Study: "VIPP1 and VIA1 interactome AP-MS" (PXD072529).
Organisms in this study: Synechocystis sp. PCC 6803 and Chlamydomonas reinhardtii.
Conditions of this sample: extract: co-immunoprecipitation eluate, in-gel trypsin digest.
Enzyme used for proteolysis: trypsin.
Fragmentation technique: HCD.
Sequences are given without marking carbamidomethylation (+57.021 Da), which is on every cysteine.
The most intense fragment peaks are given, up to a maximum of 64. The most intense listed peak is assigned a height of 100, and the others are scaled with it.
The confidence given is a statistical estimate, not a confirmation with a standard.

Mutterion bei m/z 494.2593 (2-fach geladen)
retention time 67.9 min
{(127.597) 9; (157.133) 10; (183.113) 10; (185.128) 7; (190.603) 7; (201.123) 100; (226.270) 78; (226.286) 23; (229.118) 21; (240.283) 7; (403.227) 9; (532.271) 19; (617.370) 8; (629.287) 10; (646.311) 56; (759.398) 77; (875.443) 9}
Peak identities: 201.123 = a2, 229.118 = b2, 403.227 = y3, 532.271 = y4, 629.287 = y5-17, 646.311 = y5, 759.398 = y6
Call: DILNEVER (confidence 0.99)
Elemental formula: C41H70N12O16; Monoisotopic mass: 986.5033 Da; Mass error: +0.8 ppm; Residues whose order the peaks leave open: D1-I2, V6-R8